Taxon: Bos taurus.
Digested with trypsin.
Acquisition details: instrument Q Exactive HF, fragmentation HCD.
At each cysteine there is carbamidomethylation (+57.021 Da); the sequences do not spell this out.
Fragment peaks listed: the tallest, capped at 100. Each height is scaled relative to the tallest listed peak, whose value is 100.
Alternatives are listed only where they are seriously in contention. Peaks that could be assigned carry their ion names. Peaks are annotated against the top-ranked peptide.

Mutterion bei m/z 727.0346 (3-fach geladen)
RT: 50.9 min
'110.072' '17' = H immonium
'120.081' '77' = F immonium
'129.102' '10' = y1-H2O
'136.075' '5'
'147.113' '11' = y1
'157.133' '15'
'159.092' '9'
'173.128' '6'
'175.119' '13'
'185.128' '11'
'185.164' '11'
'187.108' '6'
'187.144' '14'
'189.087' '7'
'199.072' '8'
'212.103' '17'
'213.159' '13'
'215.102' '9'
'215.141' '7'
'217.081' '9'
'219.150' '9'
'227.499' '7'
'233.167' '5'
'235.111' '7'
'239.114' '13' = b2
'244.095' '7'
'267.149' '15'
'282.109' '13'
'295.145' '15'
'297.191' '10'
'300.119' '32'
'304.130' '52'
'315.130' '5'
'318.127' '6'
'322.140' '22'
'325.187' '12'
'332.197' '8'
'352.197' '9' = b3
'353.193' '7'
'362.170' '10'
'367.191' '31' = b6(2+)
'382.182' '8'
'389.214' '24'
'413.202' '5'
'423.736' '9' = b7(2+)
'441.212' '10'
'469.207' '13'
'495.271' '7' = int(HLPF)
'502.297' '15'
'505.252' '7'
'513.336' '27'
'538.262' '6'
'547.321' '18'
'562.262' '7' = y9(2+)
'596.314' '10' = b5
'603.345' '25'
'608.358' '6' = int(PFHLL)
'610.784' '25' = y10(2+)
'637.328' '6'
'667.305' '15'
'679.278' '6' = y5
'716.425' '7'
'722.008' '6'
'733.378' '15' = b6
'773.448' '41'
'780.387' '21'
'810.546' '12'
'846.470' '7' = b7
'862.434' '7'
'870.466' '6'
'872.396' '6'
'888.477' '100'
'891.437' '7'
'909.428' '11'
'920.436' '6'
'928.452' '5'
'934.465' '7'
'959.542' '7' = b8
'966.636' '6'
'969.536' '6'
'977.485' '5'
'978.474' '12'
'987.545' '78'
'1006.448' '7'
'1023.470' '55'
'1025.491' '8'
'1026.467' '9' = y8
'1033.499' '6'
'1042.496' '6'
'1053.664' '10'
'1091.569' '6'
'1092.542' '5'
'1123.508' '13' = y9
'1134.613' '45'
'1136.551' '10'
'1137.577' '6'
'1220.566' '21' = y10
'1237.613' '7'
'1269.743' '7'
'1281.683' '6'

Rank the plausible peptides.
{"THLPFHLLPPSFLEENCK": "99%"}